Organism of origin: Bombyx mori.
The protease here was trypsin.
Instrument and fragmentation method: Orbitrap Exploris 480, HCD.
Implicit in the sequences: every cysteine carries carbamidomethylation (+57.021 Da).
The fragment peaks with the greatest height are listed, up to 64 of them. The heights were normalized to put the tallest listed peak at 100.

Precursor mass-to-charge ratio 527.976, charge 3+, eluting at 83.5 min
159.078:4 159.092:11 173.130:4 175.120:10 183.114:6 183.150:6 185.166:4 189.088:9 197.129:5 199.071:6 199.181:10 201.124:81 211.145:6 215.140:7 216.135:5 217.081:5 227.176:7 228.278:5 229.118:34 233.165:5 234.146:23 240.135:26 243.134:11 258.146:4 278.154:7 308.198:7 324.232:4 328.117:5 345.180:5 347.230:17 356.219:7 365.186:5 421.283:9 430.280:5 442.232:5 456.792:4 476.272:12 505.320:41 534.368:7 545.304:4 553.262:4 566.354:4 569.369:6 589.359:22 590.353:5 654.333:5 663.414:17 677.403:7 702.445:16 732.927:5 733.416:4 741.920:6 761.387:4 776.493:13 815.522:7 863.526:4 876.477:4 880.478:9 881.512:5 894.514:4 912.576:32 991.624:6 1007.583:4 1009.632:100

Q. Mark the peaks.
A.
* 183.150 = PL-CO internal
* 189.088 = ES-CO internal
* 199.071 = ES-H2O internal
* 199.181 = LI-CO internal
* 201.124 = a(2)
* 211.145 = PL internal
* 215.140 = LE-CO internal
* 216.135 = y(2)-H2O
* 217.081 = ES internal
* 227.176 = LI internal
* 229.118 = b(2)
* 234.146 = y(2)
* 240.135 = EK-H2O internal
* 243.134 = LE internal
* 258.146 = EK internal
* 308.198 = PPL internal
* 345.180 = SEK internal
* 347.230 = y(3)
* 356.219 = ILE internal
* 421.283 = PPLI internal
* 442.232 = SEKP internal
* 456.792 = y(8)(2+)
* 476.272 = y(4)
* 505.320 = y(9)(2+)
* 534.368 = PPLIL internal
* 566.354 = PLILE internal
* 569.369 = y(10)(2+)
* 589.359 = y(5)
* 677.403 = y(12)(2+)
* 702.445 = y(6)
* 732.927 = y(13)-H2O(2+)
* 733.416 = y(13)-NH3(2+)
* 741.920 = y(13)(2+)
* 815.522 = y(7)
* 880.478 = b(8)
* 912.576 = y(8)
* 991.624 = y(9)-H2O
* 1009.632 = y(9)

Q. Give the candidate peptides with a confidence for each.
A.
1. VESEKPPLILELSK [99%]

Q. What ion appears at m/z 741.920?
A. What appears at m/z 741.920 is y(13)(2+), namely the last 13 residues (ESEKPPLILELSK), charge 2+.

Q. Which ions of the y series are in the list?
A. y2, y3, y4, y5, y6, y7, y8, y9, y10, y12 and y13.